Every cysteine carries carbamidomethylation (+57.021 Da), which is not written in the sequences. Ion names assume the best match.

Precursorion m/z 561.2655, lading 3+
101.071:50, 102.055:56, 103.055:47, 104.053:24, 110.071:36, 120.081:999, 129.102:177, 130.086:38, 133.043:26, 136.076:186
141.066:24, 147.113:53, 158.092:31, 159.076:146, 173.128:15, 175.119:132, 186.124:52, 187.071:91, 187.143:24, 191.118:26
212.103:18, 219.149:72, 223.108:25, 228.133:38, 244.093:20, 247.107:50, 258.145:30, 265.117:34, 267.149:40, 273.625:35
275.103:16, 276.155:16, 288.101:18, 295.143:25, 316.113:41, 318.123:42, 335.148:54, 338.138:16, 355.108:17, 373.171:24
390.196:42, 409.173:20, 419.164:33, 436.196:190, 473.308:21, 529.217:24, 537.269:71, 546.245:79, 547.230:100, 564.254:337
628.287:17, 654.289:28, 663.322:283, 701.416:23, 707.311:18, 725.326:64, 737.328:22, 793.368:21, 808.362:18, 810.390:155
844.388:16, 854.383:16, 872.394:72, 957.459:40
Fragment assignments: Imm-Q = 101.071; Imm-M = 104.053; Imm-F = 120.081; Imm-C(cam) = 133.043; Imm-Y = 136.076; y1-NH3 = 158.092; y1 = 175.119; b2 = 186.124; int(VQ) = 228.133; int(FF-CO) = 267.149; y4-H2O^2+ = 273.625; int(FF) = 295.143; y2-NH3 = 318.123; y2 = 335.148; int(SSYA) = 409.173; y3 = 436.196; y4-H2O = 546.245; y4-NH3 = 547.230; y4 = 564.254; b6 = 654.289; y5 = 663.322; b7-H2O = 707.311; b7 = 725.326; y6-NH3 = 793.368; y6 = 810.390; b8-H2O = 854.383; b8 = 872.394; y7 = 957.459
Best hit: GKMSSYAFFVQTCR, likely, 75% / GKM(ox)SAYAFFVQTCR, long shot, 25%
The evidence is split between these peptides.

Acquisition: organism=Homo sapiens. Experimental condition: material: peripheral blood mononuclear cells; treatment: untreated control; extract: nuclear proteins; method: Q Exactive LC-MS/MS. Protein digestion was performed with trypsin. Acquired with HCD fragmentation.